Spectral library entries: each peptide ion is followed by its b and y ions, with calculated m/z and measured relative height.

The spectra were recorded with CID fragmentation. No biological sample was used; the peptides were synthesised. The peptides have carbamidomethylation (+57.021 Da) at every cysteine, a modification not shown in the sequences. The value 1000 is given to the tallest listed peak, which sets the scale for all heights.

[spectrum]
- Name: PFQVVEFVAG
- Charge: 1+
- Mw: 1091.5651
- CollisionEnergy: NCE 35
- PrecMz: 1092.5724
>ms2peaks
(1017.540 1000) (b9)
(946.503 960) (b8)
(847.435 460) (b7)
(700.366 150) (b6)
(571.324 100) (b5)
(472.255 80) (b4)
(373.187 50) (b3)
(848.451 30) (y8)

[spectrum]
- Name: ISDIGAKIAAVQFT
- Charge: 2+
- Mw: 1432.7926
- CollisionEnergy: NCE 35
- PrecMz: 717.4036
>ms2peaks
(1039.615 1000) (b11)
(657.874 890) (b13(2+))
(869.509 650) (b9)
(1167.673 460) (b12)
(940.546 330) (b10)
(395.193 270) (y3)
(565.298 240) (y5)
(584.340 210) (b12(2+))
(1005.573 190) (y10)
(685.388 160) (b7)
(798.472 150) (b8)
(267.134 130) (y2)
(636.335 130) (y6)
(557.293 120) (b6)
(494.261 110) (y4)
(877.514 70) (y8)
(316.150 50) (b3)
(749.419 50) (y7)
(948.551 50) (y9)
(429.234 40) (b4)
(520.311 40) (b11(2+))
(660.862 40) (y13(2+))
(486.256 30) (b5)
(559.832 30) (y11(2+))
(617.346 30) (y12(2+))
(1118.657 30) (y11)
(470.777 20) (b10(2+))
(1233.684 10) (y12)
(1314.742 10) (b13)

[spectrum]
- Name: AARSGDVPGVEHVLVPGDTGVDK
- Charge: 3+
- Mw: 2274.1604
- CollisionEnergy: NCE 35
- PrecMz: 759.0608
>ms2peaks
(638.326 1000) (b13(2+))
(694.868 980) (b14(2+))
(744.402 970) (b15(2+))
(788.378 840) (y8)
(588.791 760) (b12(2+))
(1000.531 650) (y10)
(887.447 310) (y9)
(1039.517 270) (b11)
(558.263 250) (b6)
(519.277 240) (y5)
(859.460 240) (y17(2+))
(878.952 230) (b18(2+))
(1099.599 180) (y11)
(618.833 150) (y12(2+))
(657.331 140) (b7)
(520.262 110) (b11(2+))
(910.474 100) (b10)
(1065.035 100) (b22(2+))
(732.888 70) (y14(2+))
(1007.521 70) (b21(2+))
(809.925 60) (y16(2+))
(683.354 50) (y13(2+))
(634.304 40) (y6)
(691.326 40) (y7)
(811.406 40) (b9)
(957.987 40) (b20(2+))
(821.439 30) (b17(2+))
(1176.576 30) (b12)
(1236.658 30) (y12)
(1487.797 30) (b15)
(262.140 20) (y2)
(418.230 20) (y4)
(444.227 20) (y9(2+))
(455.741 20) (b10(2+))
(916.973 20) (y18(2+))
(989.000 20) (y20(2+))
(500.769 10) (y10(2+))
(929.476 10) (b19(2+))
(1067.050 10) (y21(2+))

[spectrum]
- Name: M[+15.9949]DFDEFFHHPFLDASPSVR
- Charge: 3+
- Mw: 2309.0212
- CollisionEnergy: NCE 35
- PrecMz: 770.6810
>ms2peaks
(950.952 1000) (y16(2+))
(1024.487 800) (y17(2+))
(1088.573 686) (y10)
(616.341 628) (y6)
(893.439 628) (y15(2+))
(731.368 600) (y7)
(828.918 571) (y14(2+))
(844.452 571) (y8)
(755.383 543) (y13(2+))
(544.790 514) (y10(2+))
(545.304 514) (y5)
(847.851 486) (b13(2+))
(1222.462 400) (b9)
(613.320 286) (y11(2+))
(733.795 257) (b11(2+))
(1082.000 229) (y18(2+))
(458.272 200) (y4)
(681.849 200) (y12(2+))
(790.337 200) (b12(2+))
(991.521 200) (y9)
(410.138 171) (b3)
(611.735 171) (b9(2+))
(883.369 171) (b14(2+))
(525.165 143) (b4)
(1085.403 143) (b8)
(1225.632 143) (y11)
(263.070 114) (b2)
(654.208 114) (b5)
(801.276 114) (b6)
(926.885 86) (b15(2+))
(1068.462 86) (b18(2+))
(660.261 57) (b10(2+))
(948.344 57) (b7)
(543.205 29) (b8(2+))
(1018.928 29) (b17(2+))

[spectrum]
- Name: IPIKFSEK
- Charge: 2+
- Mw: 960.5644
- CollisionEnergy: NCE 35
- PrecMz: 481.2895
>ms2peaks
(424.747 1000) (y7(2+))
(751.435 140) (y6)
(848.488 100) (y7)
(211.144 50) (b2)
(638.351 50) (y5)
(815.466 50) (b7)
(376.221 40) (y6(2+))
(510.256 40) (y4)
(147.113 10) (y1)
(599.392 10) (b5)

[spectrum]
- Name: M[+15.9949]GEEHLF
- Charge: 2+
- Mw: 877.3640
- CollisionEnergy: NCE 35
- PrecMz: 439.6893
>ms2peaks
(357.150 1000) (b6(2+))
(166.086 500) (y1)
(713.292 400) (b6)
(416.229 330) (y3)
(600.208 290) (b5)
(334.107 240) (b3)
(545.272 220) (y4)
(279.170 200) (y2)
(731.336 160) (y6)
(366.172 150) (y6(2+))
(205.064 130) (b2)
(674.314 100) (y5)
(300.608 90) (b5(2+))
(463.149 30) (b4)
(273.140 20) (y4(2+))
(337.661 10) (y5(2+))

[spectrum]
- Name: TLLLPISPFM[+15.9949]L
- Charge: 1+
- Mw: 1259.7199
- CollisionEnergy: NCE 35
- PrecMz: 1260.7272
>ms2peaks
(820.427 1000) (y7)
(610.291 340) (y5)
(523.258 290) (y4)
(933.511 290) (y8)
(1129.633 200) (b10)
(738.476 70) (b7)
(1046.595 70) (y9)
(982.597 40) (b9)
(426.206 30) (y3)
(441.307 20) (b4)
(538.360 10) (b5)
(651.444 10) (b6)